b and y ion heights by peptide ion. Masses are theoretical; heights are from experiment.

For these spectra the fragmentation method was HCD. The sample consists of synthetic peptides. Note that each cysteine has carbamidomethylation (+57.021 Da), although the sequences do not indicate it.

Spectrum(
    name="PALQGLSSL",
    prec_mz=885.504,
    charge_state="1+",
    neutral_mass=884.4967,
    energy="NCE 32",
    m_z=np.array([169.097, 219.134, 282.181, 306.166, 410.240, 467.261, 476.271, 580.345, 604.330, 667.377, 717.414, 754.409]),
    relInt=np.array([70, 12, 74, 13, 100, 61, 8, 64, 24, 22, 19, 21]),
    annotation=["b2", "y2", "b3", "y3", "b4", "b5", "y5", "b6", "y6", "b7", "y7", "b8"]
)

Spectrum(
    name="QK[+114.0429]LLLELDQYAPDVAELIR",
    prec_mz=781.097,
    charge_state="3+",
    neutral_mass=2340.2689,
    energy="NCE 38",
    m_z=np.array([175.119, 288.203, 371.204, 401.287, 420.253, 456.761, 476.795, 484.288, 530.330, 534.308, 597.372, 601.367, 695.354, 700.435, 710.456, 815.462, 839.499, 912.515, 952.583, 983.552, 1067.609, 1146.615, 1195.668, 1274.674, 1389.701]),
    relInt=np.array([11, 3, 3, 8, 3, 11, 2, 4, 6, 1, 3, 15, 1, 37, 5, 19, 14, 100, 3, 31, 3, 15, 3, 2, 1]),
    annotation=["y1", "y2", "b2", "y3", "b6^2", "y8^2", "b7^2", "b3", "y4", "b8^2", "b4", "y5", "y12^2", "y6", "b5", "y7", "b6", "y8", "b7", "y9", "b8", "y10", "b9", "y11", "y12"]
)

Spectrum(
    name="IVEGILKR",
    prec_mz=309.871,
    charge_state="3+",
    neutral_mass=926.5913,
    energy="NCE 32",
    m_z=np.array([175.119, 208.653, 213.160, 293.705, 303.214, 358.227, 416.298, 529.382, 586.404, 715.446]),
    relInt=np.array([75, 6, 3, 10, 36, 6, 60, 9, 100, 53]),
    annotation=["y1", "y3^2", "b2", "y5^2", "y2", "y6^2", "y3", "y4", "y5", "y6"]
)

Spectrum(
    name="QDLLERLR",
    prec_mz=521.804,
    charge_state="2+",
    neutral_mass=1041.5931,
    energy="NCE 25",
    m_z=np.array([175.119, 244.093, 357.177, 400.261, 444.304, 599.304, 868.489]),
    relInt=np.array([10, 3, 3, 100, 10, 3, 10]),
    annotation=["y1", "b2", "b3", "y6^2", "y3", "b5", "b7"]
)

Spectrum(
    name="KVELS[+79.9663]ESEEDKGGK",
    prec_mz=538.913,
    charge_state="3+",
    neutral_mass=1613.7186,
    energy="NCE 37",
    m_z=np.array([147.113, 195.129, 204.134, 228.171, 252.642, 261.156, 317.164, 357.213, 381.685, 389.251, 425.201, 470.297, 504.278, 633.320, 637.296, 762.363, 849.395]),
    relInt=np.array([28, 10, 22, 10, 8, 88, 6, 20, 4, 64, 24, 14, 56, 100, 10, 48, 56]),
    annotation=["y1", "y4^2", "y2", "b2", "y5^2", "y3", "y6^2", "b3", "y7^2", "y4", "y8^2", "b4", "y5", "y6", "b5", "y7", "y8"]
)

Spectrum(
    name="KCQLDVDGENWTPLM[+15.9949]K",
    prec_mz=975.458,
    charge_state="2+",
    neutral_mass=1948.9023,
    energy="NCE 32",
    m_z=np.array([147.113, 289.133, 294.148, 407.232, 417.191, 504.285, 530.276, 605.333, 645.302, 744.371, 859.398, 905.455, 1045.462, 1091.519, 1159.505, 1206.546, 1345.584, 1420.641, 1446.632, 1533.725]),
    relInt=np.array([10, 11, 33, 9, 9, 100, 9, 14, 21, 16, 17, 6, 10, 7, 16, 9, 8, 6, 19, 5]),
    annotation=["y1", "b2", "y2", "y3", "b3", "y4", "b4", "y5", "b5", "b6", "b7", "y7", "b9", "y9", "b10", "y10", "b11", "y12", "b12", "y13"]
)